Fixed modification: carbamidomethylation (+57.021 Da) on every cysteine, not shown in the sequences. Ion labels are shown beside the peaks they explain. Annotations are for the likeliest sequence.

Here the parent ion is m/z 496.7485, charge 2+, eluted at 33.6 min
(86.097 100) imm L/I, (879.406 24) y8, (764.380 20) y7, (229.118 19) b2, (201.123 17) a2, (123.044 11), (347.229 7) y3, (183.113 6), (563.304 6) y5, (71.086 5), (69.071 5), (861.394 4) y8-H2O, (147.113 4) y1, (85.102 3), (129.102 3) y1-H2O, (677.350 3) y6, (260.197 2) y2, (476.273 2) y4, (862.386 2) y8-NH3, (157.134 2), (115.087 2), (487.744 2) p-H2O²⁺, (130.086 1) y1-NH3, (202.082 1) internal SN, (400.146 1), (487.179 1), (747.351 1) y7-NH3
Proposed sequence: IDSNSESLK (secure, 99%)
Mods: none
Theoretical neutral mass: 991.4822 Da
Precursor mass error: +0.2 ppm
Explained intensity: 86%
Organism: Staphylococcus aureus
Order not shown by the fragments: none

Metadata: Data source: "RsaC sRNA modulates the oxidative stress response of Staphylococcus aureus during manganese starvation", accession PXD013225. The origin of the sample is Staphylococcus aureus. Experimental condition: material: cytoplasmic proteins; method: label-free nanoLC-MS/MS. The proteins were cleaved with trypsin.